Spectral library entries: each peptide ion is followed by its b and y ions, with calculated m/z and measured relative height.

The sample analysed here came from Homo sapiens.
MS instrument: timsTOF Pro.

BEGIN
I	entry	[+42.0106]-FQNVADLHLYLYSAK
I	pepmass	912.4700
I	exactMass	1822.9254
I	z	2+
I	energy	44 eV
mz[305.182]=7 <y3>
mz[318.145]=45 <b2>
mz[432.188]=46 <b3>
mz[468.245]=29 <y4>
mz[531.256]=91 <b4>
mz[581.329]=100 <y5>
mz[602.293]=23 <b5>
mz[717.320]=25 <b6>
mz[744.393]=36 <y6>
mz[830.404]=31 <b7>
mz[857.477]=24 <y7>
mz[967.463]=45 <b8>
mz[994.536]=48 <y8>
mz[1080.547]=22 <b9>
mz[1107.620]=29 <y9>
mz[1222.647]=23 <y10>
mz[1293.684]=15 <y11>
mz[1356.695]=6 <b11>
mz[1392.752]=12 <y12>
mz[1519.758]=21 <b12>
END

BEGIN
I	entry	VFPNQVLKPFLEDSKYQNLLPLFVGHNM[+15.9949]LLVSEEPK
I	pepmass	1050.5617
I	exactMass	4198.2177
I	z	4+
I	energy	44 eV
mz[247.144]=54 <b2>
mz[589.283]=35 <y5>
mz[685.343]=66 <y12(2+)>
mz[734.877]=100 <y13(2+)>
mz[798.451]=43 <b7>
mz[808.411]=35 <y14(2+)>
mz[926.546]=31 <b8>
mz[1026.564]=52 <y18(2+)>
mz[1061.555]=20 <y9>
mz[1229.146]=41 <y21(2+)>
END

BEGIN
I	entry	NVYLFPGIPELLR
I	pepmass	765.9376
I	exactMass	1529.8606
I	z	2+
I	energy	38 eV
mz[214.119]=14 <b2>
mz[288.203]=6 <y2>
mz[377.182]=90 <b3>
mz[401.287]=7 <y3>
mz[490.266]=35 <b4>
mz[530.330]=11 <y4>
mz[627.382]=34 <y5>
mz[637.334]=10 <b5>
mz[734.387]=9 <b6>
mz[740.466]=5 <y6>
mz[791.409]=3 <b7>
mz[797.488]=10 <y7>
mz[894.541]=100 <y8>
mz[904.493]=3 <b8>
mz[1041.609]=30 <y9>
mz[1154.693]=9 <y10>
mz[1317.757]=6 <y11>
END

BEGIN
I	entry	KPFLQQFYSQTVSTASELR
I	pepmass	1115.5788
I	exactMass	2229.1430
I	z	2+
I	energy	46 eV
mz[288.203]=100 <y2>
mz[486.307]=23 <b4>
mz[575.315]=59 <y5>
mz[742.425]=19 <b6>
mz[763.394]=38 <y7>
mz[862.463]=35 <y8>
mz[1091.569]=34 <y10>
mz[1139.588]=68 <b9>
mz[1178.601]=35 <y11>
mz[1488.733]=25 <y13>
END

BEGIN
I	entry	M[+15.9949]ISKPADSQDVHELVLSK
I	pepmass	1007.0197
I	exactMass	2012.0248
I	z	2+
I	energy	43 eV
mz[261.127]=33 <b2>
mz[347.229]=93 <y3>
mz[348.159]=100 <b3>
mz[446.297]=29 <y4>
mz[476.254]=40 <b4>
mz[573.307]=62 <b5>
mz[644.344]=47 <b6>
mz[688.424]=96 <y6>
mz[759.371]=59 <b7>
mz[825.483]=63 <y7>
mz[924.551]=29 <y8>
mz[1537.786]=15 <y14>
END

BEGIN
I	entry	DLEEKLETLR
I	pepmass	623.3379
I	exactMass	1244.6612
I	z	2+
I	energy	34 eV
mz[229.118]=16 <b2>
mz[288.203]=6 <y2>
mz[358.161]=12 <b3>
mz[389.251]=34 <y3>
mz[487.203]=15 <b4>
mz[518.293]=100 <y4>
mz[615.298]=13 <b5>
mz[631.377]=79 <y5>
mz[728.383]=7 <b6>
mz[759.472]=43 <y6>
mz[857.425]=5 <b7>
mz[888.515]=39 <y7>
mz[958.473]=5 <b8>
mz[1017.557]=21 <y8>
END

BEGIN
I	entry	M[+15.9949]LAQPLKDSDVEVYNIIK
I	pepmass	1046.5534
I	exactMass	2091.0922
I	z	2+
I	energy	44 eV
mz[260.197]=76 <y2>
mz[332.164]=100 <b3>
mz[373.281]=76 <y3>
mz[460.222]=63 <b4>
mz[487.324]=34 <y4>
mz[650.387]=78 <y5>
mz[670.359]=28 <b6>
mz[878.498]=13 <y7>
mz[913.481]=13 <b8>
mz[977.567]=66 <y8>
mz[1115.540]=15 <b10>
mz[1294.652]=77 <y11>
END

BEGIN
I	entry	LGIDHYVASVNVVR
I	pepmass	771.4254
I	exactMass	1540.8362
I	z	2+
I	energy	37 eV
mz[274.187]=46 <y2>
mz[284.197]=43 <b3>
mz[399.224]=49 <b4>
mz[487.299]=36 <y4>
mz[536.283]=75 <b5>
mz[586.367]=23 <y5>
mz[673.399]=69 <y6>
mz[699.346]=46 <b6>
mz[744.436]=100 <y7>
mz[798.414]=50 <b7>
mz[843.505]=88 <y8>
mz[869.452]=28 <b8>
mz[956.484]=21 <b9>
mz[1006.568]=51 <y9>
mz[1055.552]=19 <b10>
mz[1143.627]=17 <y10>
mz[1169.595]=27 <b11>
mz[1258.654]=13 <y11>
mz[1268.663]=13 <b12>
END

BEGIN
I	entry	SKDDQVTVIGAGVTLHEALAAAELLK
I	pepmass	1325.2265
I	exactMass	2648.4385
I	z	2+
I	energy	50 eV
mz[573.361]=42 <y5>
mz[644.398]=62 <y6>
mz[673.315]=71 <b6>
mz[715.435]=46 <y7>
mz[774.363]=100 <b7>
mz[873.431]=53 <b8>
mz[986.515]=83 <b9>
END

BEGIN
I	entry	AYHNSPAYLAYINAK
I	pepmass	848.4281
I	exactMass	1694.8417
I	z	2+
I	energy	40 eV
mz[218.150]=7 <y2>
mz[235.108]=2 <b2>
mz[332.193]=22 <y3>
mz[372.167]=100 <b3>
mz[445.277]=33 <y4>
mz[486.210]=60 <b4>
mz[573.242]=99 <b5>
mz[608.340]=35 <y5>
mz[670.294]=12 <b6>
mz[679.377]=28 <y6>
mz[741.331]=13 <b7>
mz[792.461]=21 <y7>
mz[904.395]=7 <b8>
mz[955.525]=9 <y8>
mz[1017.479]=14 <b9>
mz[1026.562]=3 <y9>
mz[1088.516]=17 <b10>
mz[1123.615]=35 <y10>
mz[1210.647]=10 <y11>
mz[1251.579]=4 <b11>
mz[1324.690]=12 <y12>
mz[1364.663]=8 <b12>
mz[1461.749]=6 <y13>
mz[1478.706]=4 <b13>
mz[1549.743]=5 <b14>
END